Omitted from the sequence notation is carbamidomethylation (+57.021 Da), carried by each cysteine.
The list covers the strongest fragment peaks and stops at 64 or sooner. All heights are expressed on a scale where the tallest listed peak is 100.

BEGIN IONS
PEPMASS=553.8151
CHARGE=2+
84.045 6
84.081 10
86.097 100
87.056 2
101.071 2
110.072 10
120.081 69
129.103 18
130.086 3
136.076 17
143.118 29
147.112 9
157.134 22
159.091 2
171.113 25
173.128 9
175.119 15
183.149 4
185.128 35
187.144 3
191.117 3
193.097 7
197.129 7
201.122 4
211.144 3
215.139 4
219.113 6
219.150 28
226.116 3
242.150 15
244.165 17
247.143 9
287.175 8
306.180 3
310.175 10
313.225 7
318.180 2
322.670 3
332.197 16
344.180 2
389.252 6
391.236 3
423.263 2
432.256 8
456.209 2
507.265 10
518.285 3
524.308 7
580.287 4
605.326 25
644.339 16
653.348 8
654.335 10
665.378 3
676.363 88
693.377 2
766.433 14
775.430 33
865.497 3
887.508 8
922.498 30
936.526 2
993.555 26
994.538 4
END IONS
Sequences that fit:
* IAFVASELTR, 0.99
Precursor mass error: +2.2 ppm | Source protein: Sulfate adenylyltransferase (MET3, A0A2J8BT29) | Residues: 460-469 | Neutral mass: 1105.616 Da
Identified fragments: 86.097 = immonium L/I, 676.363 = y6, 120.081 = immonium F, 185.128 = b2, 775.430 = y7, 922.498 = y8, 143.118 = int(VA-CO), 219.150 = int(FV-CO), 171.113 = int(VA), 605.326 = y5, 157.134 = a2, 332.197 = b3, 175.119 = y1, 247.143 = int(FV), 197.129 = int(LT-H2O), 84.045 = immonium E-H2O, 389.252 = y3, 219.113 = int(AF), 215.139 = int(LT), 187.144 = int(LT-CO), 191.117 = int(AF-CO), 344.180 = int(ELT), 318.180 = int(AFV)

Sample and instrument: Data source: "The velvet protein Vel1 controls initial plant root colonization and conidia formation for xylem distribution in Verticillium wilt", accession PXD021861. Species sampled: Verticillium dahliae JR2. Digestion protease: trypsin. Source instrument: Q Exactive HF. Fragments with a clear isotope pattern were recalculated as singly charged ions.